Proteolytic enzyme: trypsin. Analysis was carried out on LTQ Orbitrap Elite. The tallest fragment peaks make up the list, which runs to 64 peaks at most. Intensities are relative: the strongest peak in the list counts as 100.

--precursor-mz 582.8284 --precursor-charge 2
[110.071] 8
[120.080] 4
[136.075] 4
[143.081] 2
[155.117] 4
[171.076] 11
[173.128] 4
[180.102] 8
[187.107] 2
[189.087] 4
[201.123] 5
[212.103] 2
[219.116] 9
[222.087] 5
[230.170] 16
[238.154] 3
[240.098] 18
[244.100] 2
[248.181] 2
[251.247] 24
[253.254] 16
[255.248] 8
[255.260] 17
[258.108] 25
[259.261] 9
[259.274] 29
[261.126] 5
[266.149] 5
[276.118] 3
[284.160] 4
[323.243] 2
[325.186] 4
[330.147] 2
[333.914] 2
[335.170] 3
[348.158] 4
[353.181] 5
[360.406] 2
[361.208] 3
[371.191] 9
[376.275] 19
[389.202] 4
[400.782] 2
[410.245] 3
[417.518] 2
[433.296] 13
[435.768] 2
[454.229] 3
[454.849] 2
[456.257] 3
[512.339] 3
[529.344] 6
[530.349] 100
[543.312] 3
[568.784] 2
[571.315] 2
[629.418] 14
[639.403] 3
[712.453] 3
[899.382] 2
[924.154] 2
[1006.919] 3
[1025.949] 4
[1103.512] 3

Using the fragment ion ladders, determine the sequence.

The precursor ion (m/z 582.8284, charge 2+) has a neutral mass of 1163.642 Da.

y series, reading in from the C-terminus, initial value water plus a proton (19.018):
y1 376.275: +357.257 = K(+229.16)
y2 433.296: +57.021 = G
y3 530.349: +97.053 = P
y4 629.418: +99.069 = V
Going from the last y ion to the whole peptide (MH+): 535.23 = residues not identified by this step

b ladder (N-terminus first), start = proton (1.007):
b2 189.087: +188.080 = a gap that may be G + M, or S + T (this step gives no order)
b3 276.118: +87.031 = S
b4 389.202: +113.084 = L/I

Between the cleavages of b 389.202 and y 629.418, by the precursor mass: 147.04 = M(+15.99)

Reading, N- to C-terminus: [188.080 Da]SLM[Oxidation]VPGK[TMT6plex] (unresolved stretches are given as masses). L stands for leucine or isoleucine, which have the same mass.

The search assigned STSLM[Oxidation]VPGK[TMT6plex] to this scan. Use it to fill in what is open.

ST accounts for the 188.080 gap (calc. 188.080).
Whole peptide: calculated 1163.642 Da, measured 1163.642.

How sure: very strong, 99%
Fragment assignments: 171.076 b2-H2O; 173.128 internal SL-CO; 189.087 b2; 201.123 internal SL; 230.170 whole tag; 258.108 b3-H2O; 261.126 internal LM[Oxidation]; 276.118 b3; 330.147 internal SLM[Oxidation]-H2O; 348.158 internal SLM[Oxidation]; 361.208 a4; 371.191 b4-H2O; 376.275 y1; 389.202 b4; 433.296 y2; 512.339 y3-H2O; 530.349 y3; 629.418 y4; 712.453 y5-CH4SO